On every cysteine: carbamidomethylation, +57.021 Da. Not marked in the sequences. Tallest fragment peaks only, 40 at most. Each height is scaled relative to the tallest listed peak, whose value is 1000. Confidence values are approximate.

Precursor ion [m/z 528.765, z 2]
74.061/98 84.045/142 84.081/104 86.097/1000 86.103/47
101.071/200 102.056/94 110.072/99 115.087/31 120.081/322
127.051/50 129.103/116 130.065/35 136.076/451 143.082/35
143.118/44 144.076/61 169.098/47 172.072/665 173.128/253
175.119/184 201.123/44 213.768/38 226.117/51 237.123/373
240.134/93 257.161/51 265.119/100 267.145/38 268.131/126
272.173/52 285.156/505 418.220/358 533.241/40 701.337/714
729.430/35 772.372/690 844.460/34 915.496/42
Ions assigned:
86.097,immonium L/I
144.076,a(2)
169.098,internal-AP
172.072,b(2)
175.119,y(1)
240.134,internal-APA
257.161,a(3)
267.145,b(3)-H2O
268.131,b(3)-NH3
285.156,b(3)
418.220,y(3)
533.241,y(4)
701.337,y(6)
772.372,y(7)
Call: NGIAPADWGR - 0.99
Modified residues: none
Elemental formula: C46H69N15O14
Theoretical neutral mass: 1055.5148 Da
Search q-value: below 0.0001

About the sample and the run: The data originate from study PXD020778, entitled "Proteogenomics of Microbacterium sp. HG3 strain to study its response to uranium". The sample originates from Microbacterium sp. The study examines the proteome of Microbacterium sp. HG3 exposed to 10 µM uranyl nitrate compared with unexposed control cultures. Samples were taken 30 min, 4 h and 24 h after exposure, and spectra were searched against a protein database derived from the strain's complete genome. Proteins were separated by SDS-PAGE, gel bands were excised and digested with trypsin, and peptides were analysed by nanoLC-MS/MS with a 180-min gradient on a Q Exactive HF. The sample: strain: HG3. Proteolytic enzyme: trypsin. Mass spectrometer: Q Exactive HF.